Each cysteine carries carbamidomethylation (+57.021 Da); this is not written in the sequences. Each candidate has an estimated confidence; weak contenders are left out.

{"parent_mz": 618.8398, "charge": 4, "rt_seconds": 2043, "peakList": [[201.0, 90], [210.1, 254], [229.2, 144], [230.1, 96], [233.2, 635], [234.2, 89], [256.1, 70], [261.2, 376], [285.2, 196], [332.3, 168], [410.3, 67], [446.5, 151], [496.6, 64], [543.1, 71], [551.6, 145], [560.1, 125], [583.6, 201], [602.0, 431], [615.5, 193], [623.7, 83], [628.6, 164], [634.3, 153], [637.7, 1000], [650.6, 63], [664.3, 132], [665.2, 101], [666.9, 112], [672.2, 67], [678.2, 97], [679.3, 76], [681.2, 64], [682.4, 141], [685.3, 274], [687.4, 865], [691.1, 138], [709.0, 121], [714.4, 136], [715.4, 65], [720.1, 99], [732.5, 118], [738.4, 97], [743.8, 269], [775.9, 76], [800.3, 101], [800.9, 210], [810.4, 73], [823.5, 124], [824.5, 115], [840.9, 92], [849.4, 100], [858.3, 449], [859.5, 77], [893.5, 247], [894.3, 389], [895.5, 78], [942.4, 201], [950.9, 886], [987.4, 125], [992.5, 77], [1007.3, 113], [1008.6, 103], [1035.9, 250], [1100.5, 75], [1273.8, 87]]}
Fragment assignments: 446.5 y4, 682.4 y6 +VH, 810.4 y7 +K, 602.0 y10^2 +TYQ, 1273.8 y11 +A, 637.7 y11^2, 743.8 y13^2 +LV, 800.9 y14^2 +N, 858.3 y15^2 +D, 893.5 y16^2 +A, 950.9 y17^2 +N, 634.3 y17^3, 1007.3 y18^2 +L, 1035.9 y19^2 +G, 738.4 y21^3 +AA, 775.9 y22^3 +L, 261.2 b2 +FL, 332.3 b3 +A, 687.4 b7, 987.4 b10 +ADN, 1100.5 b11 +L, 233.2 a2
Proposed sequence: FLAAGLNADNLVATYQKVHSAIR (confidence 0.99)
Molecular formula: C111H178N32O32 | Calculated monoisotopic mass: 2471.3285 Da | Intensity explained: 57% | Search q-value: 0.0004 | Protein: Large ribosomal subunit protein uL18 (rpl-5, P49405) | Position in protein: 225-247 | Protein's organism: Caenorhabditis elegans | Order not shown by the fragments: T14-Q16, V18-H19, S20-R23

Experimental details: Species of origin: Caenorhabditis elegans. Young adult worms homogenized in NP-40 lysis buffer, Benzonase-treated; insoluble pellet washed, amyloids recovered in water washes and salted out with 200 mM NaCl; trypsin and chymotrypsin digestion; Orbitrap Fusion Lumos LC-MS/MS. Sample details: strain: N2; genotype: wild type; material: whole worms; time: young adult; extract: amyloid enrichment (water-recovered, NaCl-precipitated insoluble fraction). Proteolytic enzyme: trypsin. Precursors were fragmented using HCD; instrument: Orbitrap Fusion Lumos. Fragment masses are of low resolution, good to about 0.5 m/z.